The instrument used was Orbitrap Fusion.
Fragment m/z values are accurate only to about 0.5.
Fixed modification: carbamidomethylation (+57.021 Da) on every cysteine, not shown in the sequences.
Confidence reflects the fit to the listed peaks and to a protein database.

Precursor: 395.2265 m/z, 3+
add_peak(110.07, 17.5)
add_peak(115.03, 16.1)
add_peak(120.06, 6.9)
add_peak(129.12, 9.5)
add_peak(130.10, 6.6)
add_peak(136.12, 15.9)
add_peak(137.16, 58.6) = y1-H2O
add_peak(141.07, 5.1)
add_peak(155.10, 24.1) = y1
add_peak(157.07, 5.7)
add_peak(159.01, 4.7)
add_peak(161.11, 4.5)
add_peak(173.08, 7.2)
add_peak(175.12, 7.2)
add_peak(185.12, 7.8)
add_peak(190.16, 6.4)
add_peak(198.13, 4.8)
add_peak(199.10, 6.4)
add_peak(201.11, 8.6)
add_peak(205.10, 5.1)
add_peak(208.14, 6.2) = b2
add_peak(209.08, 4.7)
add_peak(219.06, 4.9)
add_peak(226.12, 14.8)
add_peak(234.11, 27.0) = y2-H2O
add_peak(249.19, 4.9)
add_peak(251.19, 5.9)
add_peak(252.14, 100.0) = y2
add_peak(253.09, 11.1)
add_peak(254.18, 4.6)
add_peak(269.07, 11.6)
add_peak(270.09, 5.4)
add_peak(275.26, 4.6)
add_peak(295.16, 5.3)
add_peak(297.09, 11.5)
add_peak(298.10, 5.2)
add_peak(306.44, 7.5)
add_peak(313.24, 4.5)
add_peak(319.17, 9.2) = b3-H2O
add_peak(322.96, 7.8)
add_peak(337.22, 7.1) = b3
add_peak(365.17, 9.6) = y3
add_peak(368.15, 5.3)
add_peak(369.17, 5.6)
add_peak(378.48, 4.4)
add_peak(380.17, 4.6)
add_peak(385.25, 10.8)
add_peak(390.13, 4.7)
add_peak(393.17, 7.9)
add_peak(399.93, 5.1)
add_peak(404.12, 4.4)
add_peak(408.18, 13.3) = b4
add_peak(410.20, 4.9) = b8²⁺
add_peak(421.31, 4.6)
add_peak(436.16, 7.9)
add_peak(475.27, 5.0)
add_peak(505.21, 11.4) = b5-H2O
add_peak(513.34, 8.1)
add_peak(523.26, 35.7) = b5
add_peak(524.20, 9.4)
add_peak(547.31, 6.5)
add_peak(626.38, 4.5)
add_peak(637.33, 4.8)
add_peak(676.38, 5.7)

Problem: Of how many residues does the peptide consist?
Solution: 11 residues long.

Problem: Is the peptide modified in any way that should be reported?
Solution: Yes, this peptide carries a heavy SILAC label on K1 and a heavy SILAC label on K11.

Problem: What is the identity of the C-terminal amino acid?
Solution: K, that is, lysine.

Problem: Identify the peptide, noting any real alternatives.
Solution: K[Label:13C(6)15N(2)]AEADPQAIPK[Label:13C(6)15N(2)]
Confidence in the match: 0.99
Competing matches: none

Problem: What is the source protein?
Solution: Methyl-CpG-binding protein 2 (MECP2, P51608), residues 256 to 266.

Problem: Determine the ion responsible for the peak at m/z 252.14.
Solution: The signal at m/z 252.14 is annotated y2: the last 2 residues (PK), charge 1+.

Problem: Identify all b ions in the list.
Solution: b2, b3, b4, b5 and b8.